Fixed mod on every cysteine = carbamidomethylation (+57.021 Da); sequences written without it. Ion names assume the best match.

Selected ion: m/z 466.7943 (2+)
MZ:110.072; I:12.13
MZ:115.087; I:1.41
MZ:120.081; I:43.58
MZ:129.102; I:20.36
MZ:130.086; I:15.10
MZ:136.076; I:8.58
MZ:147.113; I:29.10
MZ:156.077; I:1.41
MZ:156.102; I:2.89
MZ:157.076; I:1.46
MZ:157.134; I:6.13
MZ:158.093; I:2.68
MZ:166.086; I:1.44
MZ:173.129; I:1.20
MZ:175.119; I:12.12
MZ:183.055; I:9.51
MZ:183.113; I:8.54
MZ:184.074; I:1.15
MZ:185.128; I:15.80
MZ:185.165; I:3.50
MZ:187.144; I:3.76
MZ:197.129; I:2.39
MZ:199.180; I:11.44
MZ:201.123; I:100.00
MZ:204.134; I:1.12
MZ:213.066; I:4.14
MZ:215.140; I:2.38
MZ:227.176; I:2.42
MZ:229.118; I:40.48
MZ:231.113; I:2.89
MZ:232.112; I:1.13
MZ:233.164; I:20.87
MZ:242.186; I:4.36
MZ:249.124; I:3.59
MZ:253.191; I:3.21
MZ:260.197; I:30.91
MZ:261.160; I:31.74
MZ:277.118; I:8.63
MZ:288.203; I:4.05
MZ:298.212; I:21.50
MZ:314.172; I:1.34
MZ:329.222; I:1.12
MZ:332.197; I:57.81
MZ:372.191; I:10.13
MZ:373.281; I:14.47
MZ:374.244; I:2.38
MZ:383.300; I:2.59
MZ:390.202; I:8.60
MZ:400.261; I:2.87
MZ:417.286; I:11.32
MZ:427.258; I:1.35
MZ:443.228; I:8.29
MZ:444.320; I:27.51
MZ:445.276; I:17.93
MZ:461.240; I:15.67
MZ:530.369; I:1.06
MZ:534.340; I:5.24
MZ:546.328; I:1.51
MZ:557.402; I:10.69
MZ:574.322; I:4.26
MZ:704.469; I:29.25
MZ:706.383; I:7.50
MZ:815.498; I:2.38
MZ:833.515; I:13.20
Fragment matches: 147.113 y1+ +K, 260.197 y2+ +L, 373.281 y3+ +L, 444.320 y4+ +A, 557.402 y5+ +I, 704.469 y6+ +F, 833.515 y7+ +E, 229.118 b2+ +VE, 129.102 y1-H2O+, 130.086 y1-NH3+, 242.186 y2-H2O+, 815.498 y7-H2O+, 201.123 a2+, 157.134 int(IA-CO), 185.128 int(IA), 199.180 int(LL-CO), 227.176 int(LL), 233.164 int(FI-CO), 249.124 int(EF-CO), 261.160 int(FI), 277.118 int(EF), 298.212 int(IAL), 332.197 int(FIA), 372.191 int(EFI-H2O), 390.202 int(EFI), 461.240 int(EFIA), 120.081 imm. F
Proposed peptides:
1. VEFIALLK (confidence 99%)
Modified residues: none; Theoretical neutral mass: 931.5743 Da; Error: -0.2 ppm; Share of listed intensity explained: 79%; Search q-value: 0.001; Measured neutral mass: 931.574 Da; Order taken from the database: none

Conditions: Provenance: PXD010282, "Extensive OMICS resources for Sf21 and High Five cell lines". Species listed for the study: Spodoptera frugiperda and Trichoplusia ni. Recorded for this sample: strain: Sf21; material: cells; extract: tryptic peptides, high pH reversed-phase prefractionated; method: MaxQuant Andromeda peak list, HCD FTMS. Protein digestion was performed with trypsin. Where isotope peaks gave a fragment's charge, it was converted to its singly charged m/z.